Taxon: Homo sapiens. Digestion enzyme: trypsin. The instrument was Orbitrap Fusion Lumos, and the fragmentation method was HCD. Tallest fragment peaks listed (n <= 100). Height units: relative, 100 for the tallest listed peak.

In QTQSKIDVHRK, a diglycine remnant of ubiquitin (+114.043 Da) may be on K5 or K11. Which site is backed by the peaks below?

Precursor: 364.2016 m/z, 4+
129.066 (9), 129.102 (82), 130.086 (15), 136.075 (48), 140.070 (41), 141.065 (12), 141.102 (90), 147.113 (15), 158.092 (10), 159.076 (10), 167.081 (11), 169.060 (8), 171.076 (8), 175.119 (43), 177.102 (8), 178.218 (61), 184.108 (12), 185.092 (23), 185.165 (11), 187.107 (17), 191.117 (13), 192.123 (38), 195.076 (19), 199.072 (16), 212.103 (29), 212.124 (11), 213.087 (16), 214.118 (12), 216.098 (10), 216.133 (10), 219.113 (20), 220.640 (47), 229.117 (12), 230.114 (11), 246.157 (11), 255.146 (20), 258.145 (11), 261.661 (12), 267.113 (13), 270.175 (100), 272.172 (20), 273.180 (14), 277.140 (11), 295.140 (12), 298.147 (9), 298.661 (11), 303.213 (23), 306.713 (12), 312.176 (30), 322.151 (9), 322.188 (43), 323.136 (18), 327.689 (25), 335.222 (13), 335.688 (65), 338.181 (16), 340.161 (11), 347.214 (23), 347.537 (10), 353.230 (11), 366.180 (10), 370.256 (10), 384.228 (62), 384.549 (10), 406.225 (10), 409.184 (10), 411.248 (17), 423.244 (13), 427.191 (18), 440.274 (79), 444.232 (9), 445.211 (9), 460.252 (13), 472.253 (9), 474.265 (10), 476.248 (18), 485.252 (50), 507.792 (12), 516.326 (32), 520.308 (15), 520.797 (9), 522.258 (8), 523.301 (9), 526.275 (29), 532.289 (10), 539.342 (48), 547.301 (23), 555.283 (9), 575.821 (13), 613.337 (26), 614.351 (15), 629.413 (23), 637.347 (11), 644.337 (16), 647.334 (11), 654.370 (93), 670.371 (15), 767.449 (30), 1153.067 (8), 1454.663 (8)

The site is K5, that is, QTQSK[+114.0429]IDVHRK. There is a fit between y4(2+) at 270.175, y6(2+) at 384.228 and y3 at 440.274 and K5, and none between y4(2+) at 270.175, y6(2+) at 384.228 and y3 at 440.274 and K11.

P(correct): 0.99
Fragment assignments: y4(2+) 270.175 | y5 654.370 | y1-H2O 129.102 | y3 440.274 | y6(2+) 384.228 | y4 539.342 | y3(2+) 220.640 | y6 767.449 | b2-H2O 212.103 | y5(2+) 327.689 | y2 303.213 | b4-H2O 427.191 | b2-NH3 213.087 | y1 147.113 | y1-NH3 130.086 | y3-NH3 423.244 | y4-NH3(2+) 261.661 | b3-H2O 340.161 | y3-NH3(2+) 212.124 | y5-NH3 637.347 | b2 230.114 | b4 445.211